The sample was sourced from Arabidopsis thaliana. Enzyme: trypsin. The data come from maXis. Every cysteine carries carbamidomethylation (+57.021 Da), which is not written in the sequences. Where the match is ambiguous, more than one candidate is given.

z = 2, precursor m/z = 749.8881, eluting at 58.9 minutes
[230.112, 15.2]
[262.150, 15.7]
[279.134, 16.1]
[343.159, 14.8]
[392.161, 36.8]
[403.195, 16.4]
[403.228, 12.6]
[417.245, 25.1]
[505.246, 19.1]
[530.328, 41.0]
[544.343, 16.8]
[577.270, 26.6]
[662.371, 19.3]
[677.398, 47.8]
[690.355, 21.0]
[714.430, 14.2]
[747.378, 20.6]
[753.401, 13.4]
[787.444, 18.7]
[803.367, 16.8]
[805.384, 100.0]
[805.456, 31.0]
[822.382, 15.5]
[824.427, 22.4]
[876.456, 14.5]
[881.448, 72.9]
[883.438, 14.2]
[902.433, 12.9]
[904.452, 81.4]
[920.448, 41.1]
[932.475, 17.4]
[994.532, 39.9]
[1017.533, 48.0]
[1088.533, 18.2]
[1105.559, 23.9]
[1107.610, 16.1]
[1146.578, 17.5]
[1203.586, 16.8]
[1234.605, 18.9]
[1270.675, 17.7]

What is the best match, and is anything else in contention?
PMYLLGYLASQSR - 99%

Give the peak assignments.
262.150 -> y2+; 824.427 -> y7+; 881.448 -> y8+; 994.532 -> y9+; 1107.610 -> y10+; 1270.675 -> y11+; 392.161 -> b3+; 505.246 -> b4+

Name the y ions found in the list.
y2, y7, y8, y9, y10 and y11.